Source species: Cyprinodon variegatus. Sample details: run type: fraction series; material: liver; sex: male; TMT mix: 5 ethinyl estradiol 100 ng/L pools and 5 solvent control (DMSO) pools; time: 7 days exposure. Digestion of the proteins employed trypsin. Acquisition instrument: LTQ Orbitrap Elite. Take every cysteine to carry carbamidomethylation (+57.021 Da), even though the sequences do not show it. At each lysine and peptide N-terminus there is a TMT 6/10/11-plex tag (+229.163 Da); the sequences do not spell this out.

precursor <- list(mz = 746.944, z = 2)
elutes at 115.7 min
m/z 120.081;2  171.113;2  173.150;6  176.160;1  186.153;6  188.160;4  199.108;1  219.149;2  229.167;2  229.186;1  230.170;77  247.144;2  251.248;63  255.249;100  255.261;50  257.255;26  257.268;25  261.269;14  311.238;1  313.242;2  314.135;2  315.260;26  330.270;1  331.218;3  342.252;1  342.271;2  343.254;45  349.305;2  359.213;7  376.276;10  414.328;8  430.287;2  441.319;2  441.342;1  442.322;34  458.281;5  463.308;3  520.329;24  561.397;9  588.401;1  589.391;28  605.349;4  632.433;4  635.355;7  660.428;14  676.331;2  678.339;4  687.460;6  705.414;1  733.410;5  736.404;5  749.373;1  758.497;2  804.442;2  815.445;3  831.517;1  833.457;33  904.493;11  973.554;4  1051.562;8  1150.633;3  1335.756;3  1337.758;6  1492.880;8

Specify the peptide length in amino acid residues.
10 residues long.

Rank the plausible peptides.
{"LVFAPTDGSK": "very strong"}

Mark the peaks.
120.081 imm F | 230.170 cleaved tag | 314.135 int PTD | 315.260 a1 | 343.254 b1 | 376.276 y1 | 414.328 a2 | 442.322 b2 | 463.308 y2 | 520.329 y3 | 561.397 a3 | 589.391 b3 | 632.433 a4 | 635.355 y4 | 660.428 b4 | 736.404 y5 | 815.445 y6-H2O | 833.457 y6 | 904.493 y7 | 973.554 b7 | 1051.562 y8 | 1150.633 y9 | 1492.880 parent

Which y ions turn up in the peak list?
y1, y2, y3, y4, y5, y6, y7, y8 and y9.